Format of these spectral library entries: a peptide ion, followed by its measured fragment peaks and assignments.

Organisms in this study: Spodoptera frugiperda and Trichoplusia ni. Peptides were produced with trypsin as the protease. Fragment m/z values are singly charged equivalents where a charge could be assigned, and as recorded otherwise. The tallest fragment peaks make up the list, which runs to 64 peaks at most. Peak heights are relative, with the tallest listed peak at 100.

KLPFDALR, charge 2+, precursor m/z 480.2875
120.081	9	immonium F
129.103	34	?
147.112	1	?
175.119	7	y1
180.101	2	?
195.994	1	?
197.128	4	?
197.165	4	?
199.108	1	?
213.086	1	?
217.133	4	internal PF-CO
224.175	4	b2-H2O
242.139	1	?
242.187	2	b2
245.128	1	internal PF
305.161	4	?
349.309	1	?
359.240	7	y3
360.154	1	internal PFD
373.208	2	?
384.979	1	?
407.211	6	?
436.232	1	?
462.247	4	?
463.232	4	?
474.268	6	y4
483.270	12	?
524.261	1	?
553.307	1	?
614.311	2	?
621.334	9	y5
671.320	2	?
715.356	13	?
718.389	100	y6
735.318	1	?
812.412	2	?
813.411	2	?
831.468	6	y7
Estimated confidence: 0.99

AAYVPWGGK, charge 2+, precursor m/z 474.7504
129.102	2	y1-H2O
130.065	1	?
132.081	1	?
136.076	38	immonium Y
143.082	8	b2
147.113	1	y1
159.092	1	immonium W
187.087	3	?
197.130	1	internal VP
207.113	3	internal AY-CO
230.129	3	?
235.108	3	internal AY
235.144	14	internal YV-CO
256.145	5	internal PW-CO
258.125	1	?
261.125	5	?
261.156	14	y3
263.139	4	internal YV
284.139	7	internal PW
306.145	16	b3
313.130	1	?
341.161	5	internal PWG
377.218	2	?
398.183	3	internal PWGG
416.193	4	?
430.210	1	y4-NH3
447.236	10	y4
526.277	5	?
544.288	100	y5
625.343	2	?
643.355	17	y6
673.331	4	?
691.342	2	?
806.421	17	y7
877.455	4	y8
Estimated confidence: 0.99